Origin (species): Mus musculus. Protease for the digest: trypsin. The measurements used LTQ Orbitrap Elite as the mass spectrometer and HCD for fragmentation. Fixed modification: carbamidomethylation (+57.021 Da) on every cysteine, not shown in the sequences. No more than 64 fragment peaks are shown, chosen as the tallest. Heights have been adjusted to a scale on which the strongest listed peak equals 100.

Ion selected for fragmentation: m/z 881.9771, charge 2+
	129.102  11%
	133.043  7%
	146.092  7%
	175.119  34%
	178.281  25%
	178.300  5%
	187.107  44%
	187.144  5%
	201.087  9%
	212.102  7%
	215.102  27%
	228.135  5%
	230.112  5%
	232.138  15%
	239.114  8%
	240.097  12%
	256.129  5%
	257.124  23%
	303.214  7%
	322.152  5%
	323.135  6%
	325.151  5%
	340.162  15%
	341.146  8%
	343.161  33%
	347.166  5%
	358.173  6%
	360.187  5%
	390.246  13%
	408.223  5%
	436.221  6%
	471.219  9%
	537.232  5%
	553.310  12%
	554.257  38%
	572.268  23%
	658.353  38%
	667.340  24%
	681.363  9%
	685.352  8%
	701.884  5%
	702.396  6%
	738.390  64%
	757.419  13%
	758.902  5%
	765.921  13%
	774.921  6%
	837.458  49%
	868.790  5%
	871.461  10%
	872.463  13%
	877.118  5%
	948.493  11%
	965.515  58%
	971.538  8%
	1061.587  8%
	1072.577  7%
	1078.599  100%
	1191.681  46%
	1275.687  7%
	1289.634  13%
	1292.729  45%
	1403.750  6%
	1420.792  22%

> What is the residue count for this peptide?
It contains 15 residues.

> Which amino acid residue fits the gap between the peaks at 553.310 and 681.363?
The gap is 128.053, which matches glutamine (Q), residue mass 128.059.

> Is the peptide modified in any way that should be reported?
None to report.

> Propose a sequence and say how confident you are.
DVQQTILQVGQYSKR (confidence 99%)

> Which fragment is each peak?
mz,ion
175.119,y1
303.214,y2
390.246,y3
553.310,y4
681.363,y5
738.390,y6
837.458,y7
965.515,y8
1078.599,y9
1191.681,y10
1292.729,y11
1420.792,y12
774.921,y13++
215.102,b2
343.161,b3
471.219,b4
572.268,b5
685.352,b6
948.493,y8-NH3
1403.750,y12-NH3
765.921,y13-H2O++
325.151,b3-H2O
554.257,b5-H2O
667.340,b6-H2O
187.107,a2
212.102,QT-H2O internal
228.135,VQ internal
230.112,QT internal
257.124,QQ internal
340.162,QQT-H2O internal
358.173,QQT internal
Probable co-eluting peptide: EALCGCTVNVPTLDGR, 2+, precursor 881.42. Ions: b2 201.087, y2 232.138, y3 347.166, y6 658.353, y7 757.419, y8 871.461